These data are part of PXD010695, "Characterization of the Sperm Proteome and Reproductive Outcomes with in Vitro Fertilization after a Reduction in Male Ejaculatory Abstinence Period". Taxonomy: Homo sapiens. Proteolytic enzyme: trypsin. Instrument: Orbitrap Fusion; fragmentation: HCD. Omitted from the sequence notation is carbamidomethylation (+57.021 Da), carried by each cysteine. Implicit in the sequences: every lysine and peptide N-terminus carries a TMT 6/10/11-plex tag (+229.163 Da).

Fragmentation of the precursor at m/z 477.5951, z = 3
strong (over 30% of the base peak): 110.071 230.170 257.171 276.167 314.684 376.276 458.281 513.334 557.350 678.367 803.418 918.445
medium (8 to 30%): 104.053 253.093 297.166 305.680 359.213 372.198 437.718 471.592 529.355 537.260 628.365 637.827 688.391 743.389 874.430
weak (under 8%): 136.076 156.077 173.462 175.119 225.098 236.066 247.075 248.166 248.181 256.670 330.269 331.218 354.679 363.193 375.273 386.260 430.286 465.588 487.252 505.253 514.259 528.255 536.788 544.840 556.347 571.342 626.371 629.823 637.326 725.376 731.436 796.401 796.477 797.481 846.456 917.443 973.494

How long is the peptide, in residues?
A total of 8 residues.

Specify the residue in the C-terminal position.
K, lysine.

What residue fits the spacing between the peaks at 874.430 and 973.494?
The residue matching the gap of 99.064 is valine (V), residue mass 99.068.

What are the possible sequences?
1) EVVMDDHK	99%

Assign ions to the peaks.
{"imm(M)": 104.053, "imm(H)": 110.071, "DH-CO internal": 225.098, "cleaved tag": 230.170, "MD internal": 247.075, "DH internal": 253.093, "y2^2": 257.171, "y3-H2O^2": 305.680, "y3^2": 314.684, "a1": 331.218, "b1": 359.213, "y4-H2O^2": 363.193, "y4^2": 372.198, "y1": 376.276, "a2": 430.286, "y5^2": 437.718, "b2": 458.281, "parent-H2O^3": 471.592, "y6^2": 487.252, "y2": 513.334, "b7^2": 528.255, "a3": 529.355, "y7^2": 536.788, "b3": 557.350, "y3": 628.365, "b4": 688.391, "y4-H2O": 725.376, "y4": 743.389, "b5": 803.418, "y5": 874.430, "b6": 918.445, "y6": 973.494}